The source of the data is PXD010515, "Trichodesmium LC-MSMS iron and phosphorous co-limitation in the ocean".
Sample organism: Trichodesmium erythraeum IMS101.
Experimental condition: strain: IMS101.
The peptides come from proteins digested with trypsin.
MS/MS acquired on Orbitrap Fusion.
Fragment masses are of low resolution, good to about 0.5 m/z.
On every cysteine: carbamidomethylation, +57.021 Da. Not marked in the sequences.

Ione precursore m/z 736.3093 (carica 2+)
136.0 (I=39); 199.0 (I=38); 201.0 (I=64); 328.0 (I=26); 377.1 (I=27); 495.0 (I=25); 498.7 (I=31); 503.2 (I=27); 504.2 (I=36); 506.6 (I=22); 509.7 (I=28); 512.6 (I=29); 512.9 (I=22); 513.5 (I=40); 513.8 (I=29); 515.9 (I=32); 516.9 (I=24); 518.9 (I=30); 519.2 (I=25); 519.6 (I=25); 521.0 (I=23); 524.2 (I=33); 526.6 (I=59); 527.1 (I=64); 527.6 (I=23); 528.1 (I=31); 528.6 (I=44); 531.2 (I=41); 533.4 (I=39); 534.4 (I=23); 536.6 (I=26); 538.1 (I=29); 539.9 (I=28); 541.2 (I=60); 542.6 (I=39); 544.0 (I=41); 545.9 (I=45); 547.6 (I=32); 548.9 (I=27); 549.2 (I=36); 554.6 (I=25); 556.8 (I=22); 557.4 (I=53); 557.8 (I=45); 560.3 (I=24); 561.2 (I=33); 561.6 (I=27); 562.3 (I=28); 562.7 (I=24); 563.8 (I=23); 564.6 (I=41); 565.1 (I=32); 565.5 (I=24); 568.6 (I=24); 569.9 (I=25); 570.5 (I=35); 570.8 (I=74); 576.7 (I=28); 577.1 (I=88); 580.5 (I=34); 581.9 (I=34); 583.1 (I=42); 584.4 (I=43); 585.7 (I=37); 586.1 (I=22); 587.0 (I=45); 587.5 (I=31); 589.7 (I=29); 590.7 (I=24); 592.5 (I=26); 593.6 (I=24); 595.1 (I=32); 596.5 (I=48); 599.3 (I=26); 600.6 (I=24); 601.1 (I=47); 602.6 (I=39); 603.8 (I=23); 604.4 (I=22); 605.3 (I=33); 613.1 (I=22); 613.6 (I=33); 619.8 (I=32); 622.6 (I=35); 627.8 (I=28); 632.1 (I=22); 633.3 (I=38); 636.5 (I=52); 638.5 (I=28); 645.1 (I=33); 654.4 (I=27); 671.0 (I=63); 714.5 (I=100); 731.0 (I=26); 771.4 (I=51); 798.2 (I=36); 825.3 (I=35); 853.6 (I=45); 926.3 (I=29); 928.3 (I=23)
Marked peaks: y3 = 377.1, y5 = 595.1, y7 = 825.3, y8 = 926.3, b3-18 = 328.0
What it could be: {"ESEAETTESMTEK": "90%"}
Elemental formula: C57H94N14O29S
Calculated monoisotopic mass: 1470.6032 Da
Bonds covered: 4 of 12
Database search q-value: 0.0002
Taxon: Trichodesmium erythraeum
Observed mass: 1470.604 Da